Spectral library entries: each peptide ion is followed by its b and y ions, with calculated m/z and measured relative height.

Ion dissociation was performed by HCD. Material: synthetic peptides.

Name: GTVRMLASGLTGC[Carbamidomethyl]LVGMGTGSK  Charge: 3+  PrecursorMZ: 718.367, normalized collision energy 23
147.113	13	y1
291.166	9	y3
449.235	17	y5
493.776	8	b10++
505.244	10	y10++
533.755	8	y11++
544.300	32	b11++
580.276	10	y6
584.278	9	y12++
637.297	90	y7
652.826	31	b13++
658.370	18	b6
709.368	100	b14++
729.408	18	b7
736.366	65	y8
758.902	17	b15++
787.413	11	b16++
816.440	8	b8
849.450	28	y9
852.933	12	b17++
873.461	26	b9
881.444	28	b18++
986.545	40	b10
1003.995	10	b21++
1009.481	19	y10
1066.502	44	y11
1087.593	16	b11
1144.614	12	b12
1167.550	18	y12

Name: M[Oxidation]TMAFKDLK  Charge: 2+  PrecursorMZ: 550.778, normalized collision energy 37
147.113	75	y1
249.090	59	b2
260.197	100	y2
325.697	1	y5++
361.216	2	y6++
375.224	33	y3
380.131	18	b3
426.736	3	y7++
451.168	10	b4
477.260	2	y8++
503.319	26	y4
598.236	1	b5
650.387	33	y5
721.424	53	y6
841.358	11	b7
852.465	42	y7
953.512	12	y8

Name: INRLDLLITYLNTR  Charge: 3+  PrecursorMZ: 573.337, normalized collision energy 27
175.119	2	y1
228.134	1	b2
249.163	2	b4++
252.150	1	y4++
276.167	2	y2
306.677	2	b5++
333.682	6	y5++
363.219	8	b6++
384.206	10	y6++
390.210	22	y3
419.761	12	b7++
440.748	5	y7++
476.303	4	b8++
497.319	2	b4
503.294	53	y4
526.827	10	b9++
608.358	1	b10++
612.346	13	b5
664.900	1	b11++
666.357	55	y5
725.430	46	b6
745.938	1	y12++
767.405	100	y6
802.960	1	y13++
838.515	86	b7
880.489	24	y7
951.599	20	b8
993.573	1	y8
1052.646	5	b9
1215.710	2	b10

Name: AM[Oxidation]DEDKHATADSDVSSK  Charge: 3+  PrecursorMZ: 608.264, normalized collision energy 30
147.113	10	y1
219.080	22	b2
234.145	15	y2
321.177	21	y3
334.107	7	b3
420.245	20	y4
422.169	18	b7++
457.687	28	b8++
508.211	17	b9++
543.730	5	b10++
559.260	16	y11++
578.176	6	b5
601.243	8	b11++
622.304	13	y6
623.307	28	y12++
680.821	9	y13++
702.273	19	b13++
737.331	21	y7
745.342	10	y14++
802.855	100	y15++
808.368	27	y8
909.416	26	y9
980.453	16	y10